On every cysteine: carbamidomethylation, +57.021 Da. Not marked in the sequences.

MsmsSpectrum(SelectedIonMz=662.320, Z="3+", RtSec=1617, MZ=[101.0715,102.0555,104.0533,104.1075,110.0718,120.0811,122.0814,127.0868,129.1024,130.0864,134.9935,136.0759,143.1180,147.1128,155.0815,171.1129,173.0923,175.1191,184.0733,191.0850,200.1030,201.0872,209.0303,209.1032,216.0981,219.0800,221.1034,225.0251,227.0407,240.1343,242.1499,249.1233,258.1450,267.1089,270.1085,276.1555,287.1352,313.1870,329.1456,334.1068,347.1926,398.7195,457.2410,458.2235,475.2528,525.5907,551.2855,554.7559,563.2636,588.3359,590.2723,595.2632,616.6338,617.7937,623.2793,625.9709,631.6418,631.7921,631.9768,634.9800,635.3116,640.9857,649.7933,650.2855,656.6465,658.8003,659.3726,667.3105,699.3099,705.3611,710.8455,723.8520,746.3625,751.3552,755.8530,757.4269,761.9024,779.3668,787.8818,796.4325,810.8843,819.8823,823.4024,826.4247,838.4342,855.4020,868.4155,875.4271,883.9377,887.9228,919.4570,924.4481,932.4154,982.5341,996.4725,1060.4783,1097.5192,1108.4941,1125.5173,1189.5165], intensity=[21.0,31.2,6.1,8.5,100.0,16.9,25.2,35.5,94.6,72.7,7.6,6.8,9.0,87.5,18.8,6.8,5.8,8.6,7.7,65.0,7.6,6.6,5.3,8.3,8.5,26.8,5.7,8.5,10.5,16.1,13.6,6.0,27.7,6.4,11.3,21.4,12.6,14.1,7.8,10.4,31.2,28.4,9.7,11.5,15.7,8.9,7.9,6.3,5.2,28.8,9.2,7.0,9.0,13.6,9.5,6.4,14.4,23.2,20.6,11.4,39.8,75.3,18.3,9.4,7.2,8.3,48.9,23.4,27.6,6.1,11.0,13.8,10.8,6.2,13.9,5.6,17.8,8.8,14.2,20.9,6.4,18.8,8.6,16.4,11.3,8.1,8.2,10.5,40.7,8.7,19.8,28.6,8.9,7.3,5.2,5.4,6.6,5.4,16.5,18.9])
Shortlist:
* M[+15.9949]ADELRAEQEHALQAEK (99%)
Modifications: oxidation on M1
Theoretical neutral mass: 1983.9320 Da
Intensity explained: 67%
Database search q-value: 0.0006
Order taken from the database: R6-E8
Identified fragments: 147.1128: y1; 276.1555: y2; 347.1926: y3; 475.2528: y4; 588.3359: y5; 659.3726: y6; 796.4325: y7; 398.7195: y7++; 705.3611: y12++; 761.9024: y13++; 826.4247: y14++; 551.2855: y14+++; 883.9377: y15++; 919.4570: y16++; 219.0800: b2; 334.1068: b3; 932.4154: b8; 1060.4783: b9; 1189.5165: b10; 595.2632: b10++; 699.3099: b12++; 755.8530: b13++; 819.8823: b14++; 855.4020: b15++; 129.1024: y1-H2O; 130.0864: y1-NH3; 258.1450: y2-H2O; 457.2410: y4-H2O; 458.2235: y4-NH3; 875.4271: y15-NH3++; 155.0815: b2-CH4SO; 270.1085: b3-CH4SO; 868.4155: b8-CH4SO; 996.4725: b9-CH4SO; 1125.5173: b10-CH4SO; 810.8843: b14-H2O++; 191.0850: a2; 640.9857: precursor-CH4SO+++; 656.6465: precursor-NH3+++; 173.0923: int(AE-CO); 200.1030: int(QA); 201.0872: int(AE); 209.1032: int(HA); 242.1499: int(LQ); 267.1089: int(EH); 313.1870: int(ALQ); 329.1456: int(AEQ); 101.0715: imm. Q; 102.0555: imm. E; 104.0533: imm. M; 110.0718: imm. H

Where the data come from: The specimen is from Macrostomum lignano. Sample details: strain: DV1. Proteins were proteolysed with trypsin. For these measurements the instrument was Q Exactive and fragmentation was done by HCD.